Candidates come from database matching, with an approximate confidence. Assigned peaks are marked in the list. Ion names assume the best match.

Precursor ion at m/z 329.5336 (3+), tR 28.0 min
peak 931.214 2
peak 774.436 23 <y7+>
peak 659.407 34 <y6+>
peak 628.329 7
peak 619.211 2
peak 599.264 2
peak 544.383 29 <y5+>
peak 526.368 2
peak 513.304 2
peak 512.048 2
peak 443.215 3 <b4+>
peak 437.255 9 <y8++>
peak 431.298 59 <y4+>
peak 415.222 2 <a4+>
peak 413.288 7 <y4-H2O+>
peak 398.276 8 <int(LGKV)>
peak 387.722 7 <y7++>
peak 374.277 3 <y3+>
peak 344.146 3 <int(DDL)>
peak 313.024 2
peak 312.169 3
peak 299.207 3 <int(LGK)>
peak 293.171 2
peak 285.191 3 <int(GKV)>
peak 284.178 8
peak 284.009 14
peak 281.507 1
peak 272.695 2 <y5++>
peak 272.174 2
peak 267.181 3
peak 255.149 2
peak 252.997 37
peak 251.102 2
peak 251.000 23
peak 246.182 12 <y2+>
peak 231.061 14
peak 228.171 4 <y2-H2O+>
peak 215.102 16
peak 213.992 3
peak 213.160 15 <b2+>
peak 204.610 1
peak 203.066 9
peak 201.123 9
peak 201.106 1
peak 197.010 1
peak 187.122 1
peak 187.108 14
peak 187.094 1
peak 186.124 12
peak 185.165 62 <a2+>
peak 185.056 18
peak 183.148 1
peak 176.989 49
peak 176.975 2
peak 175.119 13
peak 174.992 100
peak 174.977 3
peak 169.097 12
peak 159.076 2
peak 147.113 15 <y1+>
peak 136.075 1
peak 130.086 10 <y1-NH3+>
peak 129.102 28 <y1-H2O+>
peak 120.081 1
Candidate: LVDDLGKVK
Match probability: 99%
Error: -1.8 ppm | Cleavages seen: 8 of 8 | Protein: Acyl-coenzyme A thioesterase 6 (ACOT6, Q3I5F7) | Taxon: Homo sapiens | Observed mass: 985.579 Da

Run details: Source organism: Homo sapiens. Proteolysis: trypsin. The data were collected using HCD fragmentation.